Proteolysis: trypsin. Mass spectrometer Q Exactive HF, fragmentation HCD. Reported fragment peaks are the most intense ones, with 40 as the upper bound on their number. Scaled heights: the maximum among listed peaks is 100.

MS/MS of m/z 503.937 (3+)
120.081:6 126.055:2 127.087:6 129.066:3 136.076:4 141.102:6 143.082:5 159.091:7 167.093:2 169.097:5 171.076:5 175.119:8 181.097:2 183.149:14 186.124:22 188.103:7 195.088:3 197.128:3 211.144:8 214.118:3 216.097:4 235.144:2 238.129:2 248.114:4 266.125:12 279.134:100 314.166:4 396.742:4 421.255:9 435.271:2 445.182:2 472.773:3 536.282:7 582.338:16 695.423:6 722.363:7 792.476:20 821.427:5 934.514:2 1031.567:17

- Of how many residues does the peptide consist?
  It contains 13 residues.

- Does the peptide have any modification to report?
  No, none to report.

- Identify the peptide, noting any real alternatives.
  NVAGHPLVWDFVR, probability 99%

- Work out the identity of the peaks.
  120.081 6 Imm-F
126.055 2 ?
127.087 6 ?
129.066 3 ?
136.076 4 ?
141.102 6 ?
143.082 5 ?
159.091 7 Imm-W
167.093 2 ?
169.097 5 ?
171.076 5 ?
175.119 8 y1
181.097 2 ?
183.149 14 ?
186.124 22 a2
188.103 7 ?
195.088 3 ?
197.128 3 ?
211.144 8 ?
214.118 3 b2
216.097 4 ?
235.144 2 ?
238.129 2 ?
248.114 4 ?
266.125 12 AGH internal
279.134 100 ?
314.166 4 ?
396.742 4 ?
421.255 9 y3
435.271 2 ?
445.182 2 ?
472.773 3 ?
536.282 7 y4
582.338 16 ?
695.423 6 ?
722.363 7 y5
792.476 20 ?
821.427 5 y6
934.514 2 y7
1031.567 17 y8

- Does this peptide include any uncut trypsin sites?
  None were missed.